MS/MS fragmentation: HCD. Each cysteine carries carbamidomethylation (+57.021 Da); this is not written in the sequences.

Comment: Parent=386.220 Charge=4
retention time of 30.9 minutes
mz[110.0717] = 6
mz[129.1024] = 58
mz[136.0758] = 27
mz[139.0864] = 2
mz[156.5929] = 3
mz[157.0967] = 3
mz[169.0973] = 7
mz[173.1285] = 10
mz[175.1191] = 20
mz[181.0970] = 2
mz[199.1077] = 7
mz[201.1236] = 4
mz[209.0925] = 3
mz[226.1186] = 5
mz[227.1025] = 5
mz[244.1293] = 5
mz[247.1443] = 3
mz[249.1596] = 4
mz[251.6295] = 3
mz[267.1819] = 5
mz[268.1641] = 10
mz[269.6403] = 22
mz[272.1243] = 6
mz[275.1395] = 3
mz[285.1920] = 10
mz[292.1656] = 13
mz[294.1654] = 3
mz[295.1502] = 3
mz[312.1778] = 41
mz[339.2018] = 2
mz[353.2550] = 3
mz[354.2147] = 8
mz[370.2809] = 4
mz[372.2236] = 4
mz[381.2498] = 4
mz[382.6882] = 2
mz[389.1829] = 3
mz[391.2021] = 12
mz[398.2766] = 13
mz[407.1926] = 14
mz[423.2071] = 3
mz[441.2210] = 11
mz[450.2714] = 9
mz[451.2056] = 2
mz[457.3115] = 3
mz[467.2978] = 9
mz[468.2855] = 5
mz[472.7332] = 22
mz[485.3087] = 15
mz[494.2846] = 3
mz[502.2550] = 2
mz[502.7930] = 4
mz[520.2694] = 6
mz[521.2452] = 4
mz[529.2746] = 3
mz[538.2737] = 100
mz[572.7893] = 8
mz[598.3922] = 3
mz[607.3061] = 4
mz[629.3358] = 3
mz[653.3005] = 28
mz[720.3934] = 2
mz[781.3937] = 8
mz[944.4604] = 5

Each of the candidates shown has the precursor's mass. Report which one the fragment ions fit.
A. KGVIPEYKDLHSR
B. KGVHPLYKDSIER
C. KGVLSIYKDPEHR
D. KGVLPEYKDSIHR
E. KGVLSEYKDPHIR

Answer: C
In terms of matched b and y ions, the counts are 5 for A, 3 for B, 19 for C, 7 for D and 7 for E.

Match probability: 90%
What each peak is: 110.0717 imm(H) | 129.1024 GV-CO internal | 136.0758 imm(Y) | 156.5929 y2++ | 157.0967 GV internal | 169.0973 b2-NH3 | 173.1285 LS-CO internal | 175.1191 y1 | 199.1077 PE-CO internal | 201.1236 LS internal | 209.0925 PE-H2O internal | 227.1025 PE internal | 244.1293 KD internal | 267.1819 b3-H2O | 268.1641 b3-NH3 | 269.6403 y4++ | 285.1920 b3 | 292.1656 YK internal | 294.1654 y2-H2O | 295.1502 y2-NH3 | 312.1778 y2 | 370.2809 a4 | 372.2236 b7-H2O++ | 381.2498 b4-NH3 | 382.6882 y6-NH3++ | 391.2021 y6++ | 398.2766 b4 | 407.1926 YKD internal | 423.2071 y3-H2O | 441.2210 y3 | 457.3115 a5 | 467.2978 b5-H2O | 468.2855 b5-NH3 | 472.7332 y7++ | 485.3087 b5 | 494.2846 b9-NH3++ | 502.7930 b9++ | 521.2452 y4-NH3 | 529.2746 y8++ | 538.2737 y4 | 572.7893 y9++ | 598.3922 b6 | 629.3358 y10++ | 653.3005 y5 | 781.3937 y6 | 944.4604 y7